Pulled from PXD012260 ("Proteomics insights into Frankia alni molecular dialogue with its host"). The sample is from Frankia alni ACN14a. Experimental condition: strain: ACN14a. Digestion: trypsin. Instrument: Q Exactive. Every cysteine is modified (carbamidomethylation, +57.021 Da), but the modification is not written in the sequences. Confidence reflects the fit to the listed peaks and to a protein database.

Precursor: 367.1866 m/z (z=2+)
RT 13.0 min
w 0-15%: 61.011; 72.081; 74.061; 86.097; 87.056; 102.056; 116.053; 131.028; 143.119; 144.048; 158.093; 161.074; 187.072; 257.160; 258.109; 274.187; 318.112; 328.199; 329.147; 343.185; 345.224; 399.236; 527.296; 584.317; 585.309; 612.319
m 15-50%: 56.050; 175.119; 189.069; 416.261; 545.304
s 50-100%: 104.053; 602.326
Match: MGEAAVR
Est. probability: 99%
Mods: none | Molecular formula: C29H52N10O10S | Calculated monoisotopic mass: 732.3589 Da | Mass error: -0.3 ppm | Explained intensity: 85% | Cleavages seen: 6 of 6 | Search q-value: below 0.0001 | Protein match: succinate dehydrogenase (sdhA, Q0RE27) | Location: 373-379 | Residues whose order the peaks leave open: none
Interpreted peaks: 175.119 is y1, 274.187 is y2, 345.224 is y3, 416.261 is y4, 545.304 is y5, 602.326 is y6, 189.069 is b2, 318.112 is b3, 158.093 is y1-NH3, 257.160 is y2-NH3, 328.199 is y3-NH3, 399.236 is y4-NH3, 527.296 is y5-H2O, 584.317 is y6-H2O, 161.074 is a2, 187.072 is GE internal, 258.109 is GEA internal, 329.147 is GEAA internal, 72.081 is Imm-V, 102.056 is Imm-E, 104.053 is Imm-M